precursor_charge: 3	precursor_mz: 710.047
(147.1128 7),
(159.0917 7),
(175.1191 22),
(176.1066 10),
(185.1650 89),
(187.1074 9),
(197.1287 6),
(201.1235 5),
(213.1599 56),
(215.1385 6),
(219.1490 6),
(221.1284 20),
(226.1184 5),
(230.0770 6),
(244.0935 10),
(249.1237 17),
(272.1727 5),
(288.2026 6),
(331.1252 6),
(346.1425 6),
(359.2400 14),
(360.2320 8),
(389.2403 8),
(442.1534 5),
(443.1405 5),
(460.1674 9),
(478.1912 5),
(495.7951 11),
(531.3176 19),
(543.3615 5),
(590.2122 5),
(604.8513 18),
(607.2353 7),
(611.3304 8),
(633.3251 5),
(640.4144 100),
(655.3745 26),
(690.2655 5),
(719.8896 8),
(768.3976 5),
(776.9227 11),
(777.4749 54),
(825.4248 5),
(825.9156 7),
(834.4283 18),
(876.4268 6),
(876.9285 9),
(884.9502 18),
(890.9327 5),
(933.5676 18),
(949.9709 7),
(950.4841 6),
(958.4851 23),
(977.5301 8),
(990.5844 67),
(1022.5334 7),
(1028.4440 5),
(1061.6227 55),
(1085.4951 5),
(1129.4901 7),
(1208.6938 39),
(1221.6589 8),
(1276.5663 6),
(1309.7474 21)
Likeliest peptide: IVFTDNETFAGGVHPAIALR, 0.99
Modified residues: none | Chemical formula: C97H150N26O28 | Calculated mass: 2127.1113 Da | Intensity explained: 82% | Bond coverage: 16 of 19 | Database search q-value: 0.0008 | Protein: RNA-binding protein RO60 (RO60, P10155) | Species: Homo sapiens | Cleavage: one end was not made by the enzyme | Stretches of unproven order: I1-V2, G12-V13, A16-I17
Peak annotations:
- 175.1191: y1+
- 185.1650: a2+
- 213.1599: b2+
- 221.1284: int. FT-CO
- 230.0770: int. DN
- 244.0935: int. NE
- 249.1237: int. FT
- 288.2026: y2+
- 331.1252: int. TDN
- 359.2400: y3+
- 360.2320: b3+
- 389.2403: y7++
- 460.1674: int. TDNE
- 478.1912: int. FTDN
- 495.7951: y10++
- 531.3176: y11++
- 543.3615: y5+
- 604.8513: y12++
- 640.4144: y6+
- 655.3745: y13++
- 719.8896: y14++
- 768.3976: y15-NH3++
- 776.9227: y15++
- 777.4749: y7+
- 825.4248: y16-H2O++
- 825.9156: y16-NH3++
- 834.4283: y16++
- 876.9285: b17-NH3++
- 884.9502: y17++
- 933.5676: y9+
- 949.9709: y18-NH3++
- 958.4851: y18++
- 990.5844: y10+
- 1061.6227: y11+
- 1208.6938: y12+
- 1309.7474: y13+

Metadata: The biological source of the sample is Homo sapiens. Recorded for this sample: material: cells; extract: anti-Flag immunoprecipitation. The protein sample was treated with trypsin for digestion. Instrument used: Q Exactive HF. Fragmentation used: HCD.